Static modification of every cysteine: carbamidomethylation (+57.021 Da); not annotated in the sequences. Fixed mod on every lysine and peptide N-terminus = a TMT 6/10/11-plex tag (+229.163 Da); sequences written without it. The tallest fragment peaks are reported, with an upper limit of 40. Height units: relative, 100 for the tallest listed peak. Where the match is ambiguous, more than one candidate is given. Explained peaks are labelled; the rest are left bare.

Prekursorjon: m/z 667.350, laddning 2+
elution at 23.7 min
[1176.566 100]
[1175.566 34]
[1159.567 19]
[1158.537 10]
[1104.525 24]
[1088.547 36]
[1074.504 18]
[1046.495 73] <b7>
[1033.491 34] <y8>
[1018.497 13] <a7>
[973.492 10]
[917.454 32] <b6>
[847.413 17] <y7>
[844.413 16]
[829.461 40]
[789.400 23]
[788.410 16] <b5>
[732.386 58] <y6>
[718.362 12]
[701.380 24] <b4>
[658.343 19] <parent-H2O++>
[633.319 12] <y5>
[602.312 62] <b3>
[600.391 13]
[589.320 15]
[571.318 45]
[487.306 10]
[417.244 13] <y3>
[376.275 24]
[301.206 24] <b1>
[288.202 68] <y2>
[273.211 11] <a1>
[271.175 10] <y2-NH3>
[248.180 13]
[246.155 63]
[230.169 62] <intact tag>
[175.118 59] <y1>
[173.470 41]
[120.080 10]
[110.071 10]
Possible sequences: {"AWDVSEELR": "99%"}
Modifications: only the fixed ones; Chemical formula: C56[13C]4H93N14[15N]O19; Calculated mass: 1332.6877 Da; Share of listed intensity explained: 51%; Bonds covered: 8 of 8; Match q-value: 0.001; From protein: Calcofluor white hypersensitive protein (CTHT_0020100, G0S388); Residues: 915-923; Protein's organism: Chaetomium thermophilum; Observed mass: 1332.685 Da; Residues the ladder does not order: none

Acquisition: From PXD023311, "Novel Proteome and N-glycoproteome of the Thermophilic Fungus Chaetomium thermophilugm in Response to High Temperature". Sample source (organism): Thermochaetoides thermophila. Sample conditions: strain: CGMCC 3.17990; material: mycelium; medium: CCM medium; time: 3 days growth; temperature: 30, 50 and 55 °C mixed in one TMT set; fraction: 5. Digest: trypsin. Instrument used: Q Exactive Plus. Fragmentation used: HCD.